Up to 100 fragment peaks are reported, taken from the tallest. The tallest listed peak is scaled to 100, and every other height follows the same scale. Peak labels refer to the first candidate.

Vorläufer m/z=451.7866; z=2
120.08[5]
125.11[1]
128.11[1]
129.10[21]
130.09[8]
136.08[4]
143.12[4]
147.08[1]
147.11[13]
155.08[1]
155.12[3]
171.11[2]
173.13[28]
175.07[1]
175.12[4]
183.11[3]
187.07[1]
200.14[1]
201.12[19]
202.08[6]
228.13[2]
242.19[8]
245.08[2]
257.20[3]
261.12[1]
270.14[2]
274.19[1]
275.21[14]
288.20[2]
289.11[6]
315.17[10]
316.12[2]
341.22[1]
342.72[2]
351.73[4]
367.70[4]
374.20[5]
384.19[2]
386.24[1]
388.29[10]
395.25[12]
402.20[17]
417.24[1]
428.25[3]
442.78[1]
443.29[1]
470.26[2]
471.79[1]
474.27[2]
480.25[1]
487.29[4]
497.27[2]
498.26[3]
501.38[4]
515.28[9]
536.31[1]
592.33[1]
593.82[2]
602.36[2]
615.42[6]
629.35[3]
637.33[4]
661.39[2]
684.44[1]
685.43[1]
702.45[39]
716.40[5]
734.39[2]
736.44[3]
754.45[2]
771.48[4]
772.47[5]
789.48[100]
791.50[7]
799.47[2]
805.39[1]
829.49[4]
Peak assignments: 147.11 = y1 +K, 275.21 = y2 +K, 388.29 = y3 +L, 501.38 = y4 +I, 615.42 = y5 +N, 702.45 = y6 +S, 351.73 = y6^2, 789.48 = y7 +S, 395.25 = y7^2, 201.12 = b2 +IS, 402.20 = b4 +SN, 515.28 = b5 +I, 129.10 = y1-H2O, 130.09 = y1-NH3, 257.20 = y2-H2O, 684.44 = y6-H2O, 685.43 = y6-NH3, 342.72 = y6-H2O^2, 771.48 = y7-H2O, 386.24 = y7-H2O^2, 183.11 = b2-H2O, 270.14 = b3-H2O, 384.19 = b4-H2O, 497.27 = b5-H2O, 498.26 = b5-NH3, 173.13 = a2, 374.20 = a4, 487.29 = a5, 442.78 = prec-H2O^2, 147.08 = internal SS-CO, 175.07 = internal SS, 200.14 = internal NI-CO, 202.08 = internal SN, 228.13 = internal NI, 242.19 = internal LK, 289.11 = internal SSN, 315.17 = internal SNI, 341.22 = internal NIL, 428.25 = internal SNIL
Possible identities:
1) ISSNILKK | confident, 99%
PTMs: none | Calculated monoisotopic mass: 901.5597 Da | Mass error: -1.1 ppm | Intensity explained: 80% | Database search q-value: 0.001 | Protein's organism: Dicentrarchus labrax | Observed mass: 901.559 Da | Cleavage: one end was not made by the enzyme | Residues the ladder does not order: none

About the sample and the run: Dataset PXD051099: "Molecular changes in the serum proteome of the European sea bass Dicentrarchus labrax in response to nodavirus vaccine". Source species: Dicentrarchus labrax. Experimental condition: material: blood serum. Peptides were produced with trypsin as the protease. Source instrument: Orbitrap Exploris 480.